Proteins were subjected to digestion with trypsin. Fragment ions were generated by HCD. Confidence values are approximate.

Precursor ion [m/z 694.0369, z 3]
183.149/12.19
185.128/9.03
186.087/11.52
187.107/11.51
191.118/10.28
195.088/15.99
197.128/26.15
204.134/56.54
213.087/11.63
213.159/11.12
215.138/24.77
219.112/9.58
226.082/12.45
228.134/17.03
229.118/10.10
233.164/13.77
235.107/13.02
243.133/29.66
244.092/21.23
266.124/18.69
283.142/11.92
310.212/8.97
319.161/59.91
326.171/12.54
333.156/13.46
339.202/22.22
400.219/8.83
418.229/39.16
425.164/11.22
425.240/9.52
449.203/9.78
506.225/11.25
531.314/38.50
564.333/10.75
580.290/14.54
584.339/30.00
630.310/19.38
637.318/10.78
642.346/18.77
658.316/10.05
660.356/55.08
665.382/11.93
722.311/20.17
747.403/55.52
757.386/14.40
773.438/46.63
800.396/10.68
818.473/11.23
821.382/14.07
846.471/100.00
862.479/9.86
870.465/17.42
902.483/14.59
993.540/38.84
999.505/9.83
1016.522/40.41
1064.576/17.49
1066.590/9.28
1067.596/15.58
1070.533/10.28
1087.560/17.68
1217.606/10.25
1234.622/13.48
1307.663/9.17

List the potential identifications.
KLNIDYVFANELEIVDGK
Chance of being right: 0.99

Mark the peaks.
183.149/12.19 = unassigned
185.128/9.03 = unassigned
186.087/11.52 = internal AN
187.107/11.51 = y2-NH3
191.118/10.28 = internal FA-CO
195.088/15.99 = unassigned
197.128/26.15 = unassigned
204.134/56.54 = y2
213.087/11.63 = unassigned
213.159/11.12 = internal IV
215.138/24.77 = internal EL-CO
219.112/9.58 = internal FA
226.082/12.45 = internal NE-H2O
228.134/17.03 = internal LN
229.118/10.10 = internal ID
233.164/13.77 = unassigned
235.107/13.02 = unassigned
243.133/29.66 = internal EL
244.092/21.23 = internal NE
266.124/18.69 = unassigned
283.142/11.92 = unassigned
310.212/8.97 = unassigned
319.161/59.91 = y3
326.171/12.54 = unassigned
333.156/13.46 = internal FAN
339.202/22.22 = b3-NH3
400.219/8.83 = y4-H2O
418.229/39.16 = y4
425.164/11.22 = unassigned
425.240/9.52 = unassigned
449.203/9.78 = unassigned
506.225/11.25 = internal NIDY
531.314/38.50 = y5
564.333/10.75 = unassigned
580.290/14.54 = unassigned
584.339/30.00 = b5
630.310/19.38 = unassigned
637.318/10.78 = unassigned
642.346/18.77 = y6-H2O
658.316/10.05 = unassigned
660.356/55.08 = y6
665.382/11.93 = unassigned
722.311/20.17 = unassigned
747.403/55.52 = b6
757.386/14.40 = unassigned
773.438/46.63 = y7
800.396/10.68 = unassigned
818.473/11.23 = a7
821.382/14.07 = unassigned
846.471/100.00 = b7
862.479/9.86 = unassigned
870.465/17.42 = unassigned
902.483/14.59 = y8
993.540/38.84 = b8
999.505/9.83 = y9-NH3
1016.522/40.41 = y9
1064.576/17.49 = b9
1066.590/9.28 = unassigned
1067.596/15.58 = unassigned
1070.533/10.28 = y10-NH3
1087.560/17.68 = y10
1217.606/10.25 = y11-NH3
1234.622/13.48 = y11
1307.663/9.17 = b11

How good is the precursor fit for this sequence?
The theoretical m/z is 694.0369, which gives an error of 0.0 ppm.

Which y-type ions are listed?
y2, y3, y4, y5, y6, y7, y8, y9, y10 and y11.

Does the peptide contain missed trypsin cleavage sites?
Yes, 1: after K1.